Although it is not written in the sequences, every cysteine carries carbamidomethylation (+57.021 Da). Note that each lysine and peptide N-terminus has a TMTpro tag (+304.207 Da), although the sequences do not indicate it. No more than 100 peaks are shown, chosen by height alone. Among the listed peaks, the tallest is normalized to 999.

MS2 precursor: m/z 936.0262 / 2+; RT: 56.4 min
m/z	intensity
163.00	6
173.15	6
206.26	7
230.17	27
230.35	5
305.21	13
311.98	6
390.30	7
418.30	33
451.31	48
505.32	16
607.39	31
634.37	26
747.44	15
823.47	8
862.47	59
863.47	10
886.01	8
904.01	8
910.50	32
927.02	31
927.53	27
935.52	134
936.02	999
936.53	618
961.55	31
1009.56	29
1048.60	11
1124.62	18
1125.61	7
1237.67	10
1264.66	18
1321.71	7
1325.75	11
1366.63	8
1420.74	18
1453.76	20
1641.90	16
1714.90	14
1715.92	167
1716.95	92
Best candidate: LSEIDVSSEGVK (0.99)
Modified residues: only the fixed ones | Molecular formula: C69[13C]14H141N15[15N]4O28 | Monoisotopic mass: 1870.0545 Da | Matched intensity: 78% | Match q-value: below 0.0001 | Taxon: Homo sapiens | Measured neutral mass: 1870.038 Da
Peak identities: 451.31 is y1, 607.39 is y3, 823.47 is y5, 910.50 is y6, 1124.62 is y8, 1237.67 is y9, 1453.76 is y11, 418.30 is b1, 505.32 is b2, 634.37 is b3, 747.44 is b4, 862.47 is b5, 961.55 is b6, 1048.60 is b7, 1264.66 is b9, 1420.74 is b11, 390.30 is a1, 927.02 is parent-18(2+), 936.02 is parent(2+), 863.47 is b5 isotope, 927.53 is parent-18(2+) isotope, 936.53 is parent(2+) isotope

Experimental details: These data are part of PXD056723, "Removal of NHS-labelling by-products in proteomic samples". Species in the dataset: Homo sapiens and Bos taurus. Recorded for this sample: strain: Expi293; material: cell line tryptic peptides; treatment: Tris quench. The protease used was trypsin. Recorded with HCD fragmentation (instrument: Orbitrap Ascend).